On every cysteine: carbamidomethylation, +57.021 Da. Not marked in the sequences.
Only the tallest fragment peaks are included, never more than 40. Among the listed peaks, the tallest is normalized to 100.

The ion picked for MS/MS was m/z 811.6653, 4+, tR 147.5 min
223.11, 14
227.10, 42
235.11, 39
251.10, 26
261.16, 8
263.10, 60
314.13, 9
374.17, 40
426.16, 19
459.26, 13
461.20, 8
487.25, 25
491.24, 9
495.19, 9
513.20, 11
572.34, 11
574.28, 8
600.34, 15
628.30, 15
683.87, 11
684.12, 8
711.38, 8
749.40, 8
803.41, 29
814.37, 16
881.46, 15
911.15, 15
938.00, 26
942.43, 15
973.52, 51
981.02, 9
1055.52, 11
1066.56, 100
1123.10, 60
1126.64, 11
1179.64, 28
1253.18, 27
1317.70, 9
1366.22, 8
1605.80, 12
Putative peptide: FDYSPEFLLWALRPPGWLLQWHCGVR
Confidence in the match: 0.99
Alternative assignments: none
Modified residues: only the fixed ones; Chemical formula: C157H219N39O35S; Calculated mass: 3242.6277 Da; Error: +1.4 ppm; Share of listed intensity explained: 91%; Source protein: Glycylpeptide N-tetradecanoyltransferase 2 (Nmt2, O70311); Residues: 223-248; Measured neutral mass: 3242.632 Da; Order taken from the database: F1-D2, P14-L18, C23-R26
Fragment annotation:
223.11: internal-YS-CO
227.10: internal-PE
235.11: a2
251.10: internal-YS
261.16: internal-FL
263.10: b2
314.13: internal-SPE
374.17: internal-PEF
426.16: b3
461.20: internal-SPEF
487.25: internal-PEFL
491.24: y4
495.19: b4-H2O
513.20: b4
600.34: internal-PEFLL
628.30: y5
711.38: y17+++
803.41: y13++
814.37: y6
881.46: y14++
911.15: y22+++
938.00: y15++
942.43: y7
973.52: y16++
1055.52: y8
1066.56: y17++
1123.10: y18++
1179.64: y19++
1253.18: y20++
1317.70: y21++
1366.22: y22++
1605.80: y13

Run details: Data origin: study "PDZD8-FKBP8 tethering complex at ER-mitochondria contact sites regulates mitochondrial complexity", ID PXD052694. Source species: Mus musculus. Conditions of this sample: strain: Neuro2a; material: cells; genotype: Pdzd8-V5-TurboID knock-in; treatment: biotin; dose: 50 µM; time: 30 min; medium: DMEM complete; extract: streptavidin-enriched biotinylated peptides. Digestion of the proteins employed trypsin. Spectrometer: Q Exactive.